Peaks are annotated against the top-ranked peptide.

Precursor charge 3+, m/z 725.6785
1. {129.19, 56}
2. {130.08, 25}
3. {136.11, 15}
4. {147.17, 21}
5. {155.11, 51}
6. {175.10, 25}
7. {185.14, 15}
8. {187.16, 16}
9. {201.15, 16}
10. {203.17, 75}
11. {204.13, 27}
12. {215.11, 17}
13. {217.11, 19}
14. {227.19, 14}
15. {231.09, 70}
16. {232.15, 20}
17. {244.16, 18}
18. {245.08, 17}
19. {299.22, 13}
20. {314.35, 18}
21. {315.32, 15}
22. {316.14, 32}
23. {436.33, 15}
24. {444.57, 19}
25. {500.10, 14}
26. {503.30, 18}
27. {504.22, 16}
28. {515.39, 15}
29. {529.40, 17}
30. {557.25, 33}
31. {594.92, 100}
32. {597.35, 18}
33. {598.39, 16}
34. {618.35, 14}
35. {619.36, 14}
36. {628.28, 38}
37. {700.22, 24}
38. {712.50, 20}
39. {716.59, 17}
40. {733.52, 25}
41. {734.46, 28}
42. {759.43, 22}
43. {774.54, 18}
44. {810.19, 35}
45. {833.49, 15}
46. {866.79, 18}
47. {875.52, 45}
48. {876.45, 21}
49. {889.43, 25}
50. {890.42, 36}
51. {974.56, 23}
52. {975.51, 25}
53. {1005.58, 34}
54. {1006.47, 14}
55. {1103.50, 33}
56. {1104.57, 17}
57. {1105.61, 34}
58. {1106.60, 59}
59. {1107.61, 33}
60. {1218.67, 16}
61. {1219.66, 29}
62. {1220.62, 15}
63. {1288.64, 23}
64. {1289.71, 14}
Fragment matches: y1 +K 147.17; y4 +RYM 597.35; y4++ 299.22; y5 +D 712.50; y6 +Y 875.52; y7 +V 974.56; y8 +E 1103.50; y10 +GQ 1288.64; y12++ +MQ 774.54; y13++ +A 810.19; y14++ +I 866.79; b2 +KD 244.16; b3++ +E 187.16; b5 +AI 557.25; b6 +A 628.28; b7 +M 759.43; y1-H2O 129.19; Imm-Y 136.11; y6 iso1 876.45; y8 iso1 1104.57; y10 iso1 1289.71
Best hit: KDEAIAMQGQEVYDRYMK
Est. probability: 0.99
Modified residues: none; Chemical formula: C93H147N25O31S2; Precursor error: +0.0 ppm; Matched intensity: 31%; Protein match: Methoxy mycolic acid synthase 1 (MSMEG_0913, A0QQX8); Stretches of unproven order: K1-D2, G9-Q10, R15-M17

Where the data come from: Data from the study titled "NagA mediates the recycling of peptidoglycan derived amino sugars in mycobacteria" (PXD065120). The analysed material came from Mycolicibacterium smegmatis. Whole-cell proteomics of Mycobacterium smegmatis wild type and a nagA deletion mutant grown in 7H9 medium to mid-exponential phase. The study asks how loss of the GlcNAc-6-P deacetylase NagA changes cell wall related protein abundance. Conditions of this sample: material: whole cells; medium: Middlebrook 7H9; time: mid-exponential phase (OD600 0.8); genotype: wild type. Peptides were produced with trypsin as the protease. Note that the instrument was Orbitrap Fusion. Fragments were measured at unit resolution, so match them within 0.5 m/z.